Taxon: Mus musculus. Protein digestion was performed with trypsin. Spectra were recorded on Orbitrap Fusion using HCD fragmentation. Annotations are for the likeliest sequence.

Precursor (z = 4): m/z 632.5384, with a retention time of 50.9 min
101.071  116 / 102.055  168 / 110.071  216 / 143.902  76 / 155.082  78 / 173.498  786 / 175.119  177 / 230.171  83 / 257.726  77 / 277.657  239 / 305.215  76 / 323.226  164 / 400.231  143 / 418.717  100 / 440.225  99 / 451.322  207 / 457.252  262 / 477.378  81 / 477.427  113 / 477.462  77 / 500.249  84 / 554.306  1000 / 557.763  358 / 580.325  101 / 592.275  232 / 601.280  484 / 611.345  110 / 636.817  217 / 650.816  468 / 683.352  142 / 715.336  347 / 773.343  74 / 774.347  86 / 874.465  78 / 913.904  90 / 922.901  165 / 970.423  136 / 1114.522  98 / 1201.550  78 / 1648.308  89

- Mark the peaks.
  y1 +R: 175.12
y3 +PQ: 400.23
y4 +G: 457.25
y5 +P: 554.31
y5 2+: 277.66
y6 +E: 683.35
y9 +DGD: 970.42
b4 2+: 418.72
b5 2+ +Y: 500.25
b6 +D: 1114.52
b6 2+: 557.76
b7 +S: 1201.55
b7 2+: 601.28
b8 2+ +V: 650.82
b9 2+ +E: 715.34
b13 2+: 922.90
y4-NH3: 440.23
b7-H2O 2+: 592.28
b13-H2O 2+: 913.90
internal PG: 155.08
Q immonium: 101.07
E immonium: 102.06
whole tag: 305.22

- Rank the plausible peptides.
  {"[+304.2071]-MREDYDSVEQDGDEPGPQR": "99%"}

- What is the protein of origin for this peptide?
  RNA-binding protein 8A (Rbm8a, Q9CWZ3), residues 50 to 68.

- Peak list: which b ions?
  b4, b5, b6, b7, b8, b9 and b13.

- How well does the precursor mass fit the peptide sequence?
  Calculation gives m/z 632.5386, hence an error of -0.3 ppm.

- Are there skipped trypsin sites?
  Missed after R2; count 1.